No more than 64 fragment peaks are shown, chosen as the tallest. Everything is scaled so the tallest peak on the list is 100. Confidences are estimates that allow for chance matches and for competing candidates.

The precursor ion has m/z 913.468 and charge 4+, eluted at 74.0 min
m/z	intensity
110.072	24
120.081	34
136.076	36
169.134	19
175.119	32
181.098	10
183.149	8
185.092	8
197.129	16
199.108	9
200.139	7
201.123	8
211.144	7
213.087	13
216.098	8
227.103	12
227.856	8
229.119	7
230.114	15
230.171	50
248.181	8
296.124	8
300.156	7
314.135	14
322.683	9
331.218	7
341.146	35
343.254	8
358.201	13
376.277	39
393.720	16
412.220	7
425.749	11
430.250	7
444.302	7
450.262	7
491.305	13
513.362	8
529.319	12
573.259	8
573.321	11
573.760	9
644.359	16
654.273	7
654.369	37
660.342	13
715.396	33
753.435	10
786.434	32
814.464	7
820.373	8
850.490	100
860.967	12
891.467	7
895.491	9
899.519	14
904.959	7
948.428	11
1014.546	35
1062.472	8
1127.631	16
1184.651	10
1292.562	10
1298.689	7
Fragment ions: 376.28 (y1), 491.31 (y2), 654.37 (y3), 753.44 (y4), 850.49 (y5), 425.75 (y5++), 331.22 (b1), 573.32 (b3), 644.36 (b4), 715.40 (b5), 786.43 (b6), 899.52 (b7), 1014.55 (b8), 1127.63 (b9), 1184.65 (b10), 1298.69 (b12), 169.13 (VP-CO internal), 181.10 (PT-H2O internal), 185.09 (SP internal), 197.13 (VP internal), 199.11 (PT internal), 201.12 (VT internal), 213.09 (DP internal), 229.12 (LD internal), 230.11 (TQ internal), 296.12 (PTD-H2O internal), 300.16 (ALD internal), 314.14 (PTD internal), 341.15 (PDQ internal), 654.27 (PTDPDQ internal), 120.08 (immonium F), 136.08 (immonium Y), 230.17 (tag ion)
Candidates:
  (tmt)-TNQAAALDLGGGSTQVTFSPTDPDQVPVYDK(tmt) (99%)
Modified residues: a TMT 6/10/11-plex tag on the N-terminus and a TMT 6/10/11-plex tag on K31
Formula: C154[13C]8H254N38[15N]2O55
Share of listed intensity explained: 69%
Bond coverage: 15 of 30
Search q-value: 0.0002
Neutral mass: 3649.843 Da
Order not fixed by the main ion series: N2-Q3, S13-V26

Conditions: The origin of the sample is Drosophila melanogaster. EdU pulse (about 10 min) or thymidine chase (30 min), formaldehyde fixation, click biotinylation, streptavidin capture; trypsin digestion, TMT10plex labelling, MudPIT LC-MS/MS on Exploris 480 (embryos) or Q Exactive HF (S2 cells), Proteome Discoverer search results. Experimental condition: extract: iPOND streptavidin pull-down of EdU-labelled nascent chromatin; multiplexed conditions: EdU pulse and thymidine chase replicates. Peptides were produced with trypsin as the protease. The data were collected using HCD fragmentation.